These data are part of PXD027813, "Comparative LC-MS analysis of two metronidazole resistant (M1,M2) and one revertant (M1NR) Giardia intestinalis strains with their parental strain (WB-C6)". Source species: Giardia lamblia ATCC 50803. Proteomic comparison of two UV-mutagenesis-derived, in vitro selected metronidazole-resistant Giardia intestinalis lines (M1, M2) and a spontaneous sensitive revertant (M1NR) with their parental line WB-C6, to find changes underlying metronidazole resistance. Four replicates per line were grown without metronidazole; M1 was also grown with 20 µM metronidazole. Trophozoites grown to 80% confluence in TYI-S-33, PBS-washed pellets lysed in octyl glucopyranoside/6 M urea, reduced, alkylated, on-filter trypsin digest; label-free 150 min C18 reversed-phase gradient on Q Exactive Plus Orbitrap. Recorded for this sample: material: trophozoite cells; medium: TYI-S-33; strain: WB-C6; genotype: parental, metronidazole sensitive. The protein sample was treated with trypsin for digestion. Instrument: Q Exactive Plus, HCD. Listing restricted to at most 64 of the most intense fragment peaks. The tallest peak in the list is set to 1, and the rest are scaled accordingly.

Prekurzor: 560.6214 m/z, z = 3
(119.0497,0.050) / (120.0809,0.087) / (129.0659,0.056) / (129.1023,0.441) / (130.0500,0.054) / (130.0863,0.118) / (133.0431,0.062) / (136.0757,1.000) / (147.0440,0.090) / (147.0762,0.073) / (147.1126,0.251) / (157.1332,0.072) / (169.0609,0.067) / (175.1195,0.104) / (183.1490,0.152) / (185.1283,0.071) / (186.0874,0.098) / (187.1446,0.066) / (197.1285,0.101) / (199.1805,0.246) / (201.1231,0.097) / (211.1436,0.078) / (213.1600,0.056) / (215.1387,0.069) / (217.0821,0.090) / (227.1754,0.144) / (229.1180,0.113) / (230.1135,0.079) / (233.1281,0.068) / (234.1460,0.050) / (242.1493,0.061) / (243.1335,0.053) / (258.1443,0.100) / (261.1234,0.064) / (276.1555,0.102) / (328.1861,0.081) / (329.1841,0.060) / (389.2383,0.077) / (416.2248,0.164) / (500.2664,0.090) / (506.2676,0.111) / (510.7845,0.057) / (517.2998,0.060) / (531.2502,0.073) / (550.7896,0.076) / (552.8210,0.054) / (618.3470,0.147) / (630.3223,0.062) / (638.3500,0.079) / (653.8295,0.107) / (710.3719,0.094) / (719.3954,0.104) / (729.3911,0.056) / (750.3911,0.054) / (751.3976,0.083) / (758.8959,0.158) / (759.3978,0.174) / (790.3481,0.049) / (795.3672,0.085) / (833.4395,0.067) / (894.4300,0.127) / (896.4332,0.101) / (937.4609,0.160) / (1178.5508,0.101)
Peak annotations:
y1+ +K: 147.1126
y2+ +E: 276.1555
y3+ +I: 389.2383
y4+ +Q: 517.2998
y5+ +T: 618.3470
y6+ +T: 719.3954
y7+ +N: 833.4395
y10+ +TDE: 1178.5508
y11++ +K: 653.8295
y12++ +I: 710.3719
y13++ +P: 758.8959
y13+++: 506.2676
b2+ +YP: 261.1234
y1-H2O+: 129.1023
y1-NH3+: 130.0863
y2-H2O+: 258.1443
y4-NH3+: 500.2664
y13-NH3++: 750.3911
a2+: 233.1281
Y immonium: 136.0757
y13++ isotope: 759.3978
Proposed peptide: YPIKTDENTTQIEK
Confidence in the match: confident, 99%
Elemental formula: C73H118N18O27; Monoisotopic mass: 1678.8414 Da; Precursor error: +0.6 ppm; Share of listed intensity explained: 48%; Backbone bonds with an ion: 11 of 13; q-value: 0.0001; From protein: Ribosomal protein L23A (GL50803_007870, A8BMP6); Residues: 64-77; Protein's organism: Giardia intestinalis; Stretches of unproven order: T5-E7